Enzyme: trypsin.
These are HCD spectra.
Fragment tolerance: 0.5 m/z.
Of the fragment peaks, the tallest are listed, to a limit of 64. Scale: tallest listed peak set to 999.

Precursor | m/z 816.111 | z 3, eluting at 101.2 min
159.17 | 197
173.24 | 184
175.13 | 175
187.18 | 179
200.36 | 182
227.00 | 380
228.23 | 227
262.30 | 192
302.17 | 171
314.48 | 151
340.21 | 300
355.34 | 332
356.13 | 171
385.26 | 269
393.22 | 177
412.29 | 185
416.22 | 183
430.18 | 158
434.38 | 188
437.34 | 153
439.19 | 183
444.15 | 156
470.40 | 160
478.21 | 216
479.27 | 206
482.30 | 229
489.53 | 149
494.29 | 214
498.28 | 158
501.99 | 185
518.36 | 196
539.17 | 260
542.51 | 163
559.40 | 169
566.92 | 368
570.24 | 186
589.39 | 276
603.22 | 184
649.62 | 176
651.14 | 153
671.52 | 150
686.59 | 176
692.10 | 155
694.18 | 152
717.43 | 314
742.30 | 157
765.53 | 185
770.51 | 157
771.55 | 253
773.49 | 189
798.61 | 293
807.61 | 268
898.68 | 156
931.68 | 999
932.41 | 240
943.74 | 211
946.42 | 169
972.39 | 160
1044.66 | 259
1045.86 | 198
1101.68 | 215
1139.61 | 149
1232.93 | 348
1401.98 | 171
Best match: AKPEEFIQTGISTIDVQTSLIR
Confidence in the match: confident
Formula: C108H180N28O36; Explained intensity: 25%; Bond coverage: 8 of 21; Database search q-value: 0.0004; Species: Deinococcus radiodurans; Order not shown by the fragments: A1-K2, P3-Q8, T9-G10, S12-I14, D15-V16, T18-I21
Peak identities: {"175.13": "y1", "200.36": "b2", "470.40": "y4-H2O", "589.39": "y5", "717.43": "y6", "798.61": "y7-H2O or b7-NH3", "931.68": "y8", "943.74": "b8", "1044.66": "y9 or b9", "1101.68": "b10", "1232.93": "y11"}